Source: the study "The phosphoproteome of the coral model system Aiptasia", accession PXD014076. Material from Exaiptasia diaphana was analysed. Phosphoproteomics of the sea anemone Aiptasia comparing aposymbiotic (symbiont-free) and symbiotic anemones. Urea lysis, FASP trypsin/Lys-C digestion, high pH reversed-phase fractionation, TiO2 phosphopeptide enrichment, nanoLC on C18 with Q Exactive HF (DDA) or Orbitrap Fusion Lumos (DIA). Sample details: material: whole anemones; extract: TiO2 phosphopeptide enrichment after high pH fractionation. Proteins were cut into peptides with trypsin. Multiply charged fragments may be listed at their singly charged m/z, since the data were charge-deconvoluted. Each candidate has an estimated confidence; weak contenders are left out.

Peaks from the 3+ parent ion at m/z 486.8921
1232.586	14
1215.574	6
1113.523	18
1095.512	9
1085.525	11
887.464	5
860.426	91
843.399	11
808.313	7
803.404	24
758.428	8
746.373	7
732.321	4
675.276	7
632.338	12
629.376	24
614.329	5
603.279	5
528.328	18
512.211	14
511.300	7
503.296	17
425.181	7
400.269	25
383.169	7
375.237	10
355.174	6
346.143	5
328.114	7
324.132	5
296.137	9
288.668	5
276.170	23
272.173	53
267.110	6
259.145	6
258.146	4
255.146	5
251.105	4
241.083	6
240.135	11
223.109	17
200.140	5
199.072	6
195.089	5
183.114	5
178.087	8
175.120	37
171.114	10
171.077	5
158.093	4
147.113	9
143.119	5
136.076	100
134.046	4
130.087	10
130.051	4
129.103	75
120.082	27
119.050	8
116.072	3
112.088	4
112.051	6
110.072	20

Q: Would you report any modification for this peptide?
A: Yes, it is modified: phosphorylation on S3.

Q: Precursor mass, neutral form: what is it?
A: Subtract 1.00728 from the m/z and multiply the result by 3: 1457.654 Da.

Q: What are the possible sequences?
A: {"KFS[Phospho]EEETQKPR": "firm, 99%"}

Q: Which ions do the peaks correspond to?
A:
272.173	y2
175.120	y1
120.082	imm. F
400.269	y3
629.376	y5
276.170	b2
528.328	y4
1232.586	y10-H3PO4
1085.525	y9-H3PO4
511.300	y4-NH3
259.145	b2-NH3
887.464	y7
255.146	y2-NH3
603.279	b5-H3PO4
112.088	imm. R-NH3
732.321	b6-H3PO4
158.093	y1-NH3

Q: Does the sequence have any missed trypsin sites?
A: Cleavage did not occur after K1; the total is 1.